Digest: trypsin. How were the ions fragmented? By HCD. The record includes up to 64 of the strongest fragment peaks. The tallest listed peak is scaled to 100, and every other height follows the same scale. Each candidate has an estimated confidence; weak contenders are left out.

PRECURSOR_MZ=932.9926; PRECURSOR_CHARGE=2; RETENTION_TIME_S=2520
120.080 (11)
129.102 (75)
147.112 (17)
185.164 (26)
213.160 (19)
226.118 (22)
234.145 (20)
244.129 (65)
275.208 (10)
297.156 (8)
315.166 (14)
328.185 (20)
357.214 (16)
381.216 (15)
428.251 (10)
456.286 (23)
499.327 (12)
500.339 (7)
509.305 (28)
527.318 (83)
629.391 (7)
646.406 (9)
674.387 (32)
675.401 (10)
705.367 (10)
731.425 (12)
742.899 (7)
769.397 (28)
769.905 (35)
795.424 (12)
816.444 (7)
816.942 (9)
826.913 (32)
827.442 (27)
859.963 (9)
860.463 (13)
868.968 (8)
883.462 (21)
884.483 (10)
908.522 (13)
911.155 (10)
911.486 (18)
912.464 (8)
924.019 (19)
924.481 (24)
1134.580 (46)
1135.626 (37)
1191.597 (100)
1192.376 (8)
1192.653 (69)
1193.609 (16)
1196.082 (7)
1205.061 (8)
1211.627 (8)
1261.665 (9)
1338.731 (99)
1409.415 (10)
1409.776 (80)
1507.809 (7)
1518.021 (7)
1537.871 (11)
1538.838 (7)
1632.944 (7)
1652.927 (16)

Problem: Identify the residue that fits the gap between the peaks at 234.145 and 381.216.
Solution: Taking the difference yields 147.071, in agreement with phenylalanine (F), residue mass 147.068.

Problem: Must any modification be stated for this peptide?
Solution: No, there is none to report.

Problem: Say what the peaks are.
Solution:
y_1: 147.112
y_2: 234.145
y_3: 381.216
y_9: 1134.580
y_10: 1191.597
y_12 2+: 705.367
y_13 2+: 769.397
y_14 2+: 826.913
y_15 2+: 883.462
b_2: 213.160
b_3: 328.185
b_4: 456.286
b_5: 527.318
b_6: 674.387
b_13 2+: 742.899
y_1-H2O: 129.102
b_5-H2O: 509.305
b_12-NH3: 1338.731
a_2: 185.164
a_5: 499.327
precursor-NH3 2+: 924.481
int(DK): 244.129
int(DKA): 315.166
int(LDK): 357.214
int(LDKA): 428.251
Imm-F: 120.080
y_13 2+ M+1: 769.905

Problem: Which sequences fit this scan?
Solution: VLDKAFGPELREEFSK
Confidence: secure

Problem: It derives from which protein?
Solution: 3 beta-hydroxysteroid dehydrogenase/Delta 5-->4-isomerase type 1 (HSD3B1, P14060), residues 34 to 49.

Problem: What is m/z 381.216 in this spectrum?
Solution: For m/z 381.216, the assignment is y_3: the last 3 residues (FSK), charge 1+.

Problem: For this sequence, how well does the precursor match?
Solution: The calculated m/z is 932.9938, so the error is -1.3 ppm.